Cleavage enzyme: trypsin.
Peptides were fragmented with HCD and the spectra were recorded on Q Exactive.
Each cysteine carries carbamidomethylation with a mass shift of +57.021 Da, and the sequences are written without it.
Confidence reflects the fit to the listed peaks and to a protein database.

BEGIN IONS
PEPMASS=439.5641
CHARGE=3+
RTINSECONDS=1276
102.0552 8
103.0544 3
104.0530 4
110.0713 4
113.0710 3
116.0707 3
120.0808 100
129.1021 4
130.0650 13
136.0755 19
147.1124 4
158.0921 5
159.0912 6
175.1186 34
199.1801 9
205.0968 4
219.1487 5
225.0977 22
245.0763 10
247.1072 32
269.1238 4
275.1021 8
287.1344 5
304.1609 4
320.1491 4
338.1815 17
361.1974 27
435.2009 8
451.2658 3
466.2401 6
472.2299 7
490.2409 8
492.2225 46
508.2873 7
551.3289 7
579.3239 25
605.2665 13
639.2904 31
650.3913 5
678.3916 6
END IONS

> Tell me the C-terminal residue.
Arginine, i.e. R.

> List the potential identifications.
SHILGAVFGMER (confident)

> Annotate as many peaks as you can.
102.0552  imm E
104.0530  imm M
110.0713  imm H
120.0808  imm F
158.0921  y1-NH3
175.1186  y1
205.0968  internal-FG
225.0977  b2
287.1344  y2-NH3
304.1609  y2
320.1491  y5++
338.1815  b3
435.2009  y3
451.2658  b4
492.2225  y4
508.2873  b5
551.3289  a6
579.3239  b6
639.2904  y5
678.3916  b7

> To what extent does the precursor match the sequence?
The mass error is -0.2 ppm, as the calculated m/z is 439.5642.